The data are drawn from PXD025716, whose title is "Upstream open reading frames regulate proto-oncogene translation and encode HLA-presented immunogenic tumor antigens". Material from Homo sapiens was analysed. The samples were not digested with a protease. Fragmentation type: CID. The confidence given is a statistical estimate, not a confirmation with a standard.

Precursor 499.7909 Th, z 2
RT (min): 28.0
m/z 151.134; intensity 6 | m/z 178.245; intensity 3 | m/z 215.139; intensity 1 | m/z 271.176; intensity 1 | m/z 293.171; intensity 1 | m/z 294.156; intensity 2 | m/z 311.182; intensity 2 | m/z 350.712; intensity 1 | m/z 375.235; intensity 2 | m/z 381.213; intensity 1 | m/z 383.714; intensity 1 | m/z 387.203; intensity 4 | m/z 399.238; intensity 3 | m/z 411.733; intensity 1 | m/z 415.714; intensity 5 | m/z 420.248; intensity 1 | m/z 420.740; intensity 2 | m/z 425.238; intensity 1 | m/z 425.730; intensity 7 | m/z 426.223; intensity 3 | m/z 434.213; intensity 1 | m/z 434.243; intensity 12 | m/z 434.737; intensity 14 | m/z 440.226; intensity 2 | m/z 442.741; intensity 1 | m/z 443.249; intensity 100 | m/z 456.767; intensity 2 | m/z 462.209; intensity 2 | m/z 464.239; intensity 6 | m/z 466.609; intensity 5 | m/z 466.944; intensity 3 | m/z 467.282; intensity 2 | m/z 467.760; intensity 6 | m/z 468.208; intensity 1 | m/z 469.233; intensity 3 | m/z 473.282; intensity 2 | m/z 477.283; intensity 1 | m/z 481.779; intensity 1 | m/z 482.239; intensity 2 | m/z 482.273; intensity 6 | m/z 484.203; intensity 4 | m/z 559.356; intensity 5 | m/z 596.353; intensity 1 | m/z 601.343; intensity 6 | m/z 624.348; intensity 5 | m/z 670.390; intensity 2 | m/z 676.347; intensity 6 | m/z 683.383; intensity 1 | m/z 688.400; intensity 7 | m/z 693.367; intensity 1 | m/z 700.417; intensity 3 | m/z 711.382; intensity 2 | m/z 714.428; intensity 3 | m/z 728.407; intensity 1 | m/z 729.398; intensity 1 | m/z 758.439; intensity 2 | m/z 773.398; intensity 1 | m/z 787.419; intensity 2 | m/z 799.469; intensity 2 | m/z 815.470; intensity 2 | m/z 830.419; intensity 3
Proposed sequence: GPREALSRL
Certainty: secure
PTMs: none; Molecular formula: C42H75N15O13; Theoretical neutral mass: 997.5669 Da; Precursor mass error: +0.4 ppm; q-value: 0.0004; Precursor neutral mass: 997.567 Da; Order not shown by the fragments: G1-R3, A5-L6
Peak annotations:
mz,ion
271.176,y2-NH3
293.171,b3-H2O
294.156,b3-NH3
311.182,b3
375.235,y3
425.238,b8-H2O(2+)
425.730,b8-NH3(2+)
434.243,b8(2+)
440.226,b4
559.356,y5
596.353,a6
624.348,b6
670.390,y6-H2O
683.383,a7
688.400,y6
693.367,b7-H2O
711.382,b7